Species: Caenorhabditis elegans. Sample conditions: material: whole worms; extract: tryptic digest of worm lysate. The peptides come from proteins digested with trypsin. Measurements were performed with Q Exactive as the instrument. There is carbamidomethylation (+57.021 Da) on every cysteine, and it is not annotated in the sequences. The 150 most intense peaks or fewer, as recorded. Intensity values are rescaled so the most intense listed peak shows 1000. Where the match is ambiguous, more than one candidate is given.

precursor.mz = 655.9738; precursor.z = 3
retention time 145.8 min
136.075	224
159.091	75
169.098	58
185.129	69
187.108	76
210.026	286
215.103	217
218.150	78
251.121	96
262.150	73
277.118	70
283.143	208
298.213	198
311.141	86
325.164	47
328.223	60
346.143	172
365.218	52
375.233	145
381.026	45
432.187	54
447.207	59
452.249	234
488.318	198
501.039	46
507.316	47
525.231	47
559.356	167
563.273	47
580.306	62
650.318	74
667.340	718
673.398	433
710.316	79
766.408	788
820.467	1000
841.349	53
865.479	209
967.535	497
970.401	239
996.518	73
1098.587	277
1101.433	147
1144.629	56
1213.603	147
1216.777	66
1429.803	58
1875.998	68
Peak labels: 218.150 -> y2 +AK, 365.218 -> y3 +F, 452.249 -> y4 +S, 580.306 -> y5 +Q, 667.340 -> y6 +S, 766.408 -> y7 +V, 865.479 -> y8 +V, 996.518 -> y9 +M, 311.141 -> b2 +YF, 525.231 -> b4 +VD, 710.316 -> b6 +QG, 841.349 -> b7 +M, 970.401 -> b8 +E, 1101.433 -> b9 +M, 563.273 -> y5-NH3, 650.318 -> y6-NH3, 325.164 -> y6-H2O++, 283.143 -> a2, 169.098 -> VS-H2O internal, 187.108 -> VS internal, 136.075 -> Imm-Y
Candidate peptides:
  YFVDQGMEMVVSQSFAK (99%)
Chemical formula: C88H132N20O27S2
Calculated mass: 1964.9012 Da
Precursor error: -0.8 ppm
Explained intensity: 43%
Bonds covered: 12 of 16
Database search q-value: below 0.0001
Taxon: Caenorhabditis elegans
Measured neutral mass: 1964.900 Da
Probable co-eluting peptide: VDMFFNALISR/2 at m/z 656.84, with 215.103 -> b2, 262.150 -> y2, 346.143 -> b3, 375.233 -> y3, 488.318 -> y4, 559.356 -> y5, 673.398 -> y6, 820.467 -> y7, 967.535 -> y8, 1213.603 -> y10